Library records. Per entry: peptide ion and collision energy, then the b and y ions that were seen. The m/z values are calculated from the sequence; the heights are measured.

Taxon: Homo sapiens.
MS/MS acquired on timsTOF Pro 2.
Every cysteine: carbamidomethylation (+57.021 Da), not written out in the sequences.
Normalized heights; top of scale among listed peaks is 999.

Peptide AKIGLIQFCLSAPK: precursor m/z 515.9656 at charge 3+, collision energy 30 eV
```
244.17 (I=757) y2+
402.23 (I=151) y4+
483.33 (I=741) b5+
515.32 (I=726) y5+
596.41 (I=999) b6+
675.35 (I=166) y6+
724.47 (I=227) b7+
822.42 (I=394) y7+
950.48 (I=348) y8+
```

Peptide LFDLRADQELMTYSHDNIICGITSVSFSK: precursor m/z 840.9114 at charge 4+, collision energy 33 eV
```
378.20 (I=411) y7++
381.21 (I=943) y3+
434.74 (I=910) y8++
468.25 (I=577) y4+
543.27 (I=522) y10++
544.77 (I=955) b9++
567.31 (I=577) y5+
599.81 (I=333) y11++
601.31 (I=122) b10++
654.35 (I=755) y6+
656.35 (I=588) y12++
717.36 (I=278) b12++
755.39 (I=122) y7+
831.44 (I=222) b7+
868.48 (I=144) y8+
925.50 (I=555) y9+
1025.47 (I=644) b17++
1082.01 (I=999) b18++
1085.53 (I=766) y10+
1088.54 (I=433) b9+
1138.55 (I=799) b19++
1198.61 (I=755) y11+
1201.62 (I=111) b10+
1218.57 (I=799) b20++
1247.08 (I=344) b21++
1303.62 (I=122) b22++
1332.66 (I=111) b11+
```

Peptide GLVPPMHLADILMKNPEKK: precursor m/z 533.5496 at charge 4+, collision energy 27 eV
```
404.25 (I=985) y3+
423.24 (I=611) b8++
437.74 (I=500) y7++
494.29 (I=999) y8++
501.30 (I=611) y4+
550.83 (I=389) y9++
615.35 (I=874) y5+
700.40 (I=139) y12++
743.44 (I=166) y6+
768.93 (I=153) y13++
874.48 (I=375) y7+
882.98 (I=777) y15++
1100.65 (I=444) y9+
1215.68 (I=153) y10+
```

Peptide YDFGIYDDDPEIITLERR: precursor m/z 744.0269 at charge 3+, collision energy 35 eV
```
279.10 (I=568) b2+
483.19 (I=490) b4+
563.83 (I=930) y9++
596.27 (I=382) b5+
621.35 (I=999) y10++
678.86 (I=235) y11++
736.37 (I=264) y12++
817.90 (I=490) y13++
874.45 (I=284) y14++
902.96 (I=519) y15++
976.49 (I=235) y16++
1034.01 (I=333) y17++
```

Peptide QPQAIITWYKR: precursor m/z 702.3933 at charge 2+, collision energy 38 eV
```
303.21 (I=400) y2+
466.28 (I=400) y3+
652.36 (I=300) y4+
753.40 (I=440) y5+
866.49 (I=390) y6+
979.57 (I=250) y7+
1050.61 (I=400) y8+
1178.67 (I=999) y9+
```

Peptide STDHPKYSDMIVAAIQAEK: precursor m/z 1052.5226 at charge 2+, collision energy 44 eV
```
441.17 (I=999) b4+
666.32 (I=646) b6+
730.41 (I=382) y7+
829.38 (I=294) b7+
1566.82 (I=294) y14+
```

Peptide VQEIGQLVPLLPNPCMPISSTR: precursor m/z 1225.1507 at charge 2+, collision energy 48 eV
```
363.20 (I=999) y3+
450.23 (I=528) y4+
470.26 (I=385) b4+
660.37 (I=557) y6+
768.43 (I=357) b7+
867.49 (I=157) b8+
1048.49 (I=414) y9+
1190.71 (I=514) b11+
1259.59 (I=714) y11+
1582.81 (I=143) y14+
```